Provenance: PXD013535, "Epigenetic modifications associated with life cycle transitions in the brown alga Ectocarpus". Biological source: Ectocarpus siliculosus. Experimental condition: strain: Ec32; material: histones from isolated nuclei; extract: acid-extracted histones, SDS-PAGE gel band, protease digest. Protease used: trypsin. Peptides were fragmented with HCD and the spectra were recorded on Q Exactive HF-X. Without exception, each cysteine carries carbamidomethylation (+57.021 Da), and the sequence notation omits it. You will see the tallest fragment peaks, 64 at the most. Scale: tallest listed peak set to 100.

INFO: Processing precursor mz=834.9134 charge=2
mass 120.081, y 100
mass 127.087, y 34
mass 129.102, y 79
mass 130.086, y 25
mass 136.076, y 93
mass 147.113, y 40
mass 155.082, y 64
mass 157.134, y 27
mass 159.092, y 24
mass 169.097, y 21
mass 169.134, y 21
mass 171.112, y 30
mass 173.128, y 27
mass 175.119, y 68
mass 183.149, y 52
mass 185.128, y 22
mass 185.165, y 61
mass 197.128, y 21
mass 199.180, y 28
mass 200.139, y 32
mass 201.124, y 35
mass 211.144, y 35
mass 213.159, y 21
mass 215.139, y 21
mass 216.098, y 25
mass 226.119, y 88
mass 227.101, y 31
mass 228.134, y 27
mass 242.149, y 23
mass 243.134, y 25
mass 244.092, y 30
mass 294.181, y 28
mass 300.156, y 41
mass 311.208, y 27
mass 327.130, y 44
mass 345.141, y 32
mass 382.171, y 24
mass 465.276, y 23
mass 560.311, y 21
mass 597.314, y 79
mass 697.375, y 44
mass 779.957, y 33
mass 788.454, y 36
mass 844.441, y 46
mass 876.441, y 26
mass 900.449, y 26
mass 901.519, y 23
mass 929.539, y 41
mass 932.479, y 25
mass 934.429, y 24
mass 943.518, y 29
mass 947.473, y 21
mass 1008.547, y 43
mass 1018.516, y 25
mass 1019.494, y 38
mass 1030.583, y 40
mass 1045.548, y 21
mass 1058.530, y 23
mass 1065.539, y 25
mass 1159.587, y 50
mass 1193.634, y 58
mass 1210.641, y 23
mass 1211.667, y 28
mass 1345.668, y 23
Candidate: ETNMYEIALETAGVK (prob. 90%)
Modified residues: none | Elemental formula: C72H117N17O26S | Monoisotopic mass: 1667.8076 Da | Precursor mass error: +2.8 ppm | Protein's organism: Ectocarpus siliculosus | Observed mass: 1667.812 Da | Order not shown by the fragments: E1-N3, A8-V14
Peak labels: 129.10: y1-H2O, 130.09: y1-NH3, 136.08: imm(Y), 147.11: y1, 228.13: int. AGV, 327.13: b3-H2O, 345.14: b3, 597.31: y11++, 788.45: y8, 901.52: y9, 1030.58: y10, 1193.63: y11